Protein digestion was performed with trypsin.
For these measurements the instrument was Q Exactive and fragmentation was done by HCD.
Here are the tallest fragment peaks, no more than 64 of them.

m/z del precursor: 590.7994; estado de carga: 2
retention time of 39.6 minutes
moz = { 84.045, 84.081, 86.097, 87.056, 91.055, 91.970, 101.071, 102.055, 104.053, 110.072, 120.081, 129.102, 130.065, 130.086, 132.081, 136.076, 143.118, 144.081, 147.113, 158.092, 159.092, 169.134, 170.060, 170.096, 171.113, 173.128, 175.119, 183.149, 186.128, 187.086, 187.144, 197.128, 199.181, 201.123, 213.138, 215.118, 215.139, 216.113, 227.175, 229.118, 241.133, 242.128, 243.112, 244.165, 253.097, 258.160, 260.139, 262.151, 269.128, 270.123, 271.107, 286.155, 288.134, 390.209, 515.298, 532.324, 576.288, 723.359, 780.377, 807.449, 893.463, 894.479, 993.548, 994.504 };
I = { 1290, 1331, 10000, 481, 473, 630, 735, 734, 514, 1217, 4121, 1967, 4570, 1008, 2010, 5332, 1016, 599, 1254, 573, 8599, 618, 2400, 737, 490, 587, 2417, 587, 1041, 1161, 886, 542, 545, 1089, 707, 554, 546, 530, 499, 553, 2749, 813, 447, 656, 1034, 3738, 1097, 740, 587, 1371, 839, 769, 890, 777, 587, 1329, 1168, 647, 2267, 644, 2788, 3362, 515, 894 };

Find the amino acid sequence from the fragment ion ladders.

The uncharged mass of the precursor at m/z 590.7994 (2+) is 1179.584 Da.

y series, C-terminal residue first, counted from water plus a proton (19.018):
y1 175.119: +156.101 = R
y2 262.151: +87.032 = S
y3 390.209: +128.058 = Q
y4 576.288: +186.079 = W
y5 723.359: +147.071 = F
y6 780.377: +57.018 = G
y7 893.463: +113.086 = L/I
y8 994.504: +101.041 = T
MH+ exceeds the last y ion by 186.09, corresponding to W

The spectrum is assigned to WTLGFWQSR, calculated mass 1179.583 Da. The masses do not tell L from I, so that choice is not read from the ladders.

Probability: 99%
Matched peaks:
84.045  Imm-Q-NH3
86.097  Imm-L/I
101.071  Imm-Q
120.081  Imm-F
143.118  int LG-CO
158.092  y1-NH3
159.092  Imm-W
171.113  int LG
175.119  y1
187.144  int TL-CO
197.128  int TL-H2O
215.139  int TL
260.139  a2
262.151  y2
270.123  b2-H2O
288.134  b2
390.209  y3
576.288  y4
723.359  y5
780.377  y6
893.463  y7
994.504  y8